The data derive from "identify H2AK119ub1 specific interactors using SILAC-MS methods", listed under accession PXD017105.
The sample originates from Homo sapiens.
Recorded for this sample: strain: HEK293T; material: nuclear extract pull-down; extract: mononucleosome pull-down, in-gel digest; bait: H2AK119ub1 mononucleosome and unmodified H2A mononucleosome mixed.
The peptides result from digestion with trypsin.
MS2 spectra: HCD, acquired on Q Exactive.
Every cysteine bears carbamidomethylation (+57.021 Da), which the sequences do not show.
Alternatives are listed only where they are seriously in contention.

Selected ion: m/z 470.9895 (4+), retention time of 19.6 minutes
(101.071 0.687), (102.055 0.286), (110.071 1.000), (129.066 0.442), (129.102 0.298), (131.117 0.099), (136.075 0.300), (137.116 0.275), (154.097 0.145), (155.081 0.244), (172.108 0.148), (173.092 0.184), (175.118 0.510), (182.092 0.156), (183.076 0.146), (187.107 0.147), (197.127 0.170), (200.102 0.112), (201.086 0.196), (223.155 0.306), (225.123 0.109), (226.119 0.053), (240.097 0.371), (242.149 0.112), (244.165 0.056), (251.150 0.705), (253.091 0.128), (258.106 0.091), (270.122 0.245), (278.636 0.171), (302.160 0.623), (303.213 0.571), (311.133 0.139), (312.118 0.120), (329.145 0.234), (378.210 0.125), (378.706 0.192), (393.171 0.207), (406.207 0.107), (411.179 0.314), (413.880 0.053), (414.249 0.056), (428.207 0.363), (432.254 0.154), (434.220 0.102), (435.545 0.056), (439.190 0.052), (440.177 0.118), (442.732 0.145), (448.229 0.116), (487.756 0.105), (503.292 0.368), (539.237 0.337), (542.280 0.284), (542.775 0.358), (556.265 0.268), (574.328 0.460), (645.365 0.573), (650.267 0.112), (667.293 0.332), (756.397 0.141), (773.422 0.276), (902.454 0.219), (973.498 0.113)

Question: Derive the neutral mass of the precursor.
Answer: 1879.929 Da. Working: subtract the proton mass 1.00728 from the m/z, then multiply by 4.

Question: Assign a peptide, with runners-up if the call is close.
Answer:
1. HLCQQLQAEQAAAEKR (secure, 99%)

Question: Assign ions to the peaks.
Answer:
imm(H): 110.071
b(2): 251.150
imm(Q): 101.071
y(6): 645.365
y(2): 303.213
y(1): 175.118
y(5): 574.328
int EQ-H2O: 240.097
y(4): 503.292
y(10)-NH3^2+: 542.775
b(4): 539.237
b(5): 667.293
b(3): 411.179
a(2): 223.155
imm(E): 102.055
y(10)-H2O^2+: 542.280
y(7): 773.422
b(4)^2+: 270.122
int QAE: 329.145
b(3)-H2O: 393.171
int AE: 201.086
y(7)-NH3^2+: 378.706
int AE-CO: 173.092
y(3): 432.254
int QA-CO: 172.108
int AE-H2O: 183.076
y(8)-H2O^2+: 442.732
y(7)-NH3: 756.397
int QAE-H2O: 311.133
y(7)-H2O^2+: 378.210
y(9): 973.498
b(5)-NH3: 650.267
int QL: 242.149
int QA: 200.102
int EQ: 258.106
y(3)-H2O: 414.249

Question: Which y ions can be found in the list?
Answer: y1, y2, y3, y4, y5, y6, y7 and y9.

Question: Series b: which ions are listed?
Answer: b2, b3, b4 and b5.

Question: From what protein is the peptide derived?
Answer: Nuclear mitotic apparatus protein 1 (NUMA1, Q14980), residues 1365 to 1380.